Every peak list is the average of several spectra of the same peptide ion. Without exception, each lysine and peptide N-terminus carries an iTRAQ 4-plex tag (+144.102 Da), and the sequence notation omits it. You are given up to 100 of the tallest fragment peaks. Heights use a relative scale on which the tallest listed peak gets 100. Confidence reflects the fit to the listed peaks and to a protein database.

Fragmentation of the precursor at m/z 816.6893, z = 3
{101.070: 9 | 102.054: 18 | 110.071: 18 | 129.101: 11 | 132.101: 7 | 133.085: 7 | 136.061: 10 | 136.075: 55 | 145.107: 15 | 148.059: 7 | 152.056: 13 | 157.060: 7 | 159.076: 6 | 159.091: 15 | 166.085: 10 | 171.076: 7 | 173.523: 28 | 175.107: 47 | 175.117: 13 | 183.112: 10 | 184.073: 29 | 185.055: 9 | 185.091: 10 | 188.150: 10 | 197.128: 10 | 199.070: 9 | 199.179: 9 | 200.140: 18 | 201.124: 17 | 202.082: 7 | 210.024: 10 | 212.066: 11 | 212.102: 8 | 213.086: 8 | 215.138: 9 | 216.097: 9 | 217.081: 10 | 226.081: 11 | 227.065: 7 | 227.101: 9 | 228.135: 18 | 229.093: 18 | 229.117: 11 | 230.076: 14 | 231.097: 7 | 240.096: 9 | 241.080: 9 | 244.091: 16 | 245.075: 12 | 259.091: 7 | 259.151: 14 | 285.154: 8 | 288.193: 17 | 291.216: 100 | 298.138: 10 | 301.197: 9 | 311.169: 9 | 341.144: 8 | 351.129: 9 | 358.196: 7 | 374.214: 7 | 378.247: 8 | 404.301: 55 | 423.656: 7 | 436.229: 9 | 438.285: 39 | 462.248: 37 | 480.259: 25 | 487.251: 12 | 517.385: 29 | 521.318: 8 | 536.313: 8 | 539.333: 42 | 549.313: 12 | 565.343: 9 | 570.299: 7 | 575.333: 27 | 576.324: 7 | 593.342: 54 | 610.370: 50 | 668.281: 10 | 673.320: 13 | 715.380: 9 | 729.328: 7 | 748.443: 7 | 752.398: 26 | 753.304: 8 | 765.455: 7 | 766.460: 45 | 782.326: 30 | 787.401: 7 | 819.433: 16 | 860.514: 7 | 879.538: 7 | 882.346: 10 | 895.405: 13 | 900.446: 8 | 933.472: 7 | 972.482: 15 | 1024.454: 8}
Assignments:
ion	m/z
imm. E	102.054
imm. Y	136.075
intact tag	145.107
b1	259.151
y1	291.216
y2	404.301
y3	517.385
b4	668.281
b5	782.326
y6	860.514
b6	895.405
b7	1024.454
Top candidate: NYMDNLES[+79.9663]S[+79.9663]TEDDIIIK - 0.50; NYMDNLES[+79.9663]ST[+79.9663]EDDIIIK - 0.25; NYMDNLESS[+79.9663]T[+79.9663]EDDIIIK - 0.25
The peaks do not settle the modification site.

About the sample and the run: Species: Plasmodium falciparum. Ions fragmented via HCD.